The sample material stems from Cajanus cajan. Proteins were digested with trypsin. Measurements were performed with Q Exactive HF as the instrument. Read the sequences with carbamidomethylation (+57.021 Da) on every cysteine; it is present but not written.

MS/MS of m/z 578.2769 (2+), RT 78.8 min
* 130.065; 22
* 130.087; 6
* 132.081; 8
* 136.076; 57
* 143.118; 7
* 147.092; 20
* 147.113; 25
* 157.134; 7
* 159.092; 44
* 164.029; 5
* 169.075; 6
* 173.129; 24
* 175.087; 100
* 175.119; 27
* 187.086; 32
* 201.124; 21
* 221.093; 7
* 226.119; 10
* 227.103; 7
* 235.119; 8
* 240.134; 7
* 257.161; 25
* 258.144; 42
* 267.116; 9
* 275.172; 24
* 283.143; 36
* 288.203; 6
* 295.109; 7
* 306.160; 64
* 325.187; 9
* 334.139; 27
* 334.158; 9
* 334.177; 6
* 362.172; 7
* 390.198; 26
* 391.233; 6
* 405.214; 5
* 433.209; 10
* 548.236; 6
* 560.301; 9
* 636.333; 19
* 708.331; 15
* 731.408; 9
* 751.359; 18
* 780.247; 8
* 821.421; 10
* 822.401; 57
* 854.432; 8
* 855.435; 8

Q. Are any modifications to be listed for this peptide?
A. No, none.

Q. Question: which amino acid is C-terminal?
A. K, that is, lysine.

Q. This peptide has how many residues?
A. Residues: 9.

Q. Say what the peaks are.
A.
147.113 y1 +K
275.172 y2 +Q
390.198 y3 +D
636.333 y5 +FV
751.359 y6 +D
822.401 y7 +A
334.158 b2 +FW
130.087 y1-NH3
257.161 y2-H2O
258.144 y2-NH3
306.160 a2
334.139 ADF internal
362.172 DFV internal
433.209 ADFV internal
159.092 immonium W

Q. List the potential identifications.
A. FWADFVDQK - very high, 99%

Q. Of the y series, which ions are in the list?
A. y1, y2, y3, y5, y6 and y7.

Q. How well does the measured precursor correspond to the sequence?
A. That is an error of -0.4 ppm, since the calculated m/z is 578.2771.